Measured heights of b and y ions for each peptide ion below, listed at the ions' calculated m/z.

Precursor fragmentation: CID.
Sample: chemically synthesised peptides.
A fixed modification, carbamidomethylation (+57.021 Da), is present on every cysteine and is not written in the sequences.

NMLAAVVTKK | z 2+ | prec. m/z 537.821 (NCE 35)
- m=246.091 i=280 = b2
- m=275.208 i=30 = y2
- m=359.175 i=480 = b3
- m=376.255 i=90 = y3
- m=415.279 i=200 = y8++
- m=430.212 i=110 = b4
- m=464.768 i=20 = b9++
- m=475.324 i=140 = y4
- m=480.799 i=210 = y9++
- m=501.249 i=90 = b5
- m=574.392 i=150 = y5
- m=600.317 i=60 = b6
- m=645.429 i=420 = y6
- m=699.386 i=60 = b7
- m=716.466 i=1000 = y7
- m=800.433 i=30 = b8
- m=829.551 i=960 = y8
- m=928.528 i=50 = b9

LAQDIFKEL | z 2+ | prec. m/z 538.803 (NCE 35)
- m=185.128 i=170 = b2
- m=261.145 i=180 = y2
- m=313.187 i=170 = b3
- m=325.200 i=20 = y5++
- m=389.239 i=590 = y3
- m=408.734 i=40 = b7++
- m=428.214 i=310 = b4
- m=446.742 i=1000 = y7++
- m=473.256 i=980 = b8++
- m=482.261 i=60 = y8++
- m=541.298 i=60 = b5
- m=649.392 i=290 = y5
- m=688.366 i=490 = b6
- m=764.419 i=630 = y6
- m=816.461 i=520 = b7
- m=892.477 i=420 = y7
- m=945.504 i=910 = b8
- m=963.515 i=150 = y8

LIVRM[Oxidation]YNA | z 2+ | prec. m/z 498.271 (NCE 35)
- m=204.098 i=60 = y2
- m=227.175 i=310 = b2
- m=241.676 i=20 = b4++
- m=315.194 i=20 = b5++
- m=326.244 i=70 = b3
- m=367.161 i=70 = y3
- m=385.187 i=90 = y6++
- m=396.725 i=50 = b6++
- m=441.729 i=130 = y7++
- m=453.747 i=1000 = b7++
- m=482.345 i=360 = b4
- m=514.197 i=50 = y4
- m=629.380 i=90 = b5
- m=670.298 i=270 = y5
- m=769.366 i=800 = y6
- m=792.444 i=270 = b6
- m=882.450 i=30 = y7
- m=906.487 i=30 = b7

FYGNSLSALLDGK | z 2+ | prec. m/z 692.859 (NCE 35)
- m=204.134 i=60 = y2
- m=311.139 i=180 = b2
- m=319.161 i=160 = y3
- m=368.160 i=90 = b3
- m=432.245 i=220 = y4
- m=482.203 i=80 = b4
- m=537.793 i=20 = y11++
- m=545.329 i=210 = y5
- m=569.235 i=60 = b5
- m=616.366 i=200 = y6
- m=619.325 i=180 = y12++
- m=682.320 i=30 = b6
- m=703.398 i=560 = y7
- m=769.352 i=20 = b7
- m=816.483 i=370 = y8
- m=840.389 i=30 = b8
- m=903.515 i=370 = y9
- m=953.473 i=80 = b9
- m=1017.557 i=150 = y10
- m=1066.557 i=80 = b10
- m=1074.579 i=1000 = y11
- m=1181.584 i=180 = b11
- m=1237.642 i=50 = y12
- m=1238.605 i=60 = b12

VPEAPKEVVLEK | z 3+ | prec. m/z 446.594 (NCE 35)
- m=197.128 i=10 = b2
- m=326.171 i=10 = b3
- m=376.203 i=10 = b7++
- m=389.239 i=20 = y3
- m=471.287 i=10 = y8++
- m=488.308 i=20 = y4
- m=506.806 i=40 = y9++
- m=571.327 i=120 = y10++
- m=587.376 i=10 = y5
- m=619.853 i=1000 = y11++
- m=622.356 i=20 = b6
- m=716.419 i=10 = y6

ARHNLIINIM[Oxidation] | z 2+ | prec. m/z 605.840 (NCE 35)
- m=228.146 i=110 = b2
- m=279.137 i=250 = y2
- m=296.669 i=20 = b5++
- m=353.211 i=40 = b6++
- m=365.204 i=30 = b3
- m=393.180 i=240 = y3
- m=409.753 i=110 = b7++
- m=466.775 i=1000 = b8++
- m=479.247 i=60 = b4
- m=506.264 i=390 = y4
- m=523.317 i=990 = b9++
- m=570.321 i=10 = y9++
- m=592.331 i=240 = b5
- m=619.348 i=80 = y5
- m=705.415 i=700 = b6
- m=732.432 i=20 = y6
- m=818.500 i=740 = b7
- m=846.475 i=20 = y7
- m=932.542 i=310 = b8
- m=983.534 i=50 = y8
- m=1045.626 i=230 = b9

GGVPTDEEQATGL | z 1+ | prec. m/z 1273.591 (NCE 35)
- m=412.219 i=10 = b5
- m=489.267 i=10 = y5
- m=618.309 i=20 = y6
- m=656.289 i=40 = b7
- m=747.352 i=30 = y7
- m=785.331 i=70 = b8
- m=913.390 i=180 = b9
- m=963.427 i=10 = y9
- m=984.427 i=400 = b10
- m=1060.479 i=1000 = y10
- m=1085.475 i=480 = b11
- m=1142.496 i=180 = b12
- m=1159.548 i=60 = y11